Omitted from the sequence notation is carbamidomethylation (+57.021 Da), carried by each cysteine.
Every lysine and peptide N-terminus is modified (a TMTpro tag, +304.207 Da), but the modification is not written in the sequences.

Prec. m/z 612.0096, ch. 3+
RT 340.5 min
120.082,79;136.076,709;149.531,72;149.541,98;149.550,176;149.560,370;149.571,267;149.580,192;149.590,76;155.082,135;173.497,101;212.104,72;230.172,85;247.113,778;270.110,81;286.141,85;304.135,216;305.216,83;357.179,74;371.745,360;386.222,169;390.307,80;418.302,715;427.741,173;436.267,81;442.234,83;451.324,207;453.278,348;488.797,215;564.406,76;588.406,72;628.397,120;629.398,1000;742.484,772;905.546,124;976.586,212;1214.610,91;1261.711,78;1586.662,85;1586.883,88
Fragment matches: 247.113 -> y2 +PM, 304.135 -> y3 +G, 418.302 -> b1 +I, 629.398 -> b3 +PN, 742.484 -> b4 +I, 905.546 -> b5 +Y, 976.586 -> b6 +A, 1261.711 -> b9 +IGD, 390.307 -> a1, 155.082 -> GP internal, 212.104 -> PN internal, 286.141 -> IGD internal, 357.179 -> AIGD internal, 136.076 -> Imm-Y, 305.216 -> tag ion
Top candidate: IPNIYAIGDVVAGPM - secure
Chemical formula: C78[13C]7H137N17[15N]2O23S
Theoretical neutral mass: 1833.0031 Da
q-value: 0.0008
Organism: Mus musculus
Observed mass: 1833.007 Da
Peptide ends: one end was not made by the enzyme

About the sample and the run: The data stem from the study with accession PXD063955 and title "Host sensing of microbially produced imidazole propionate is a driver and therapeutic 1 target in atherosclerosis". organism=Mus musculus. The peptides come from proteins digested with trypsin. The instrument in this experiment was Orbitrap Fusion; ions were fragmented by HCD.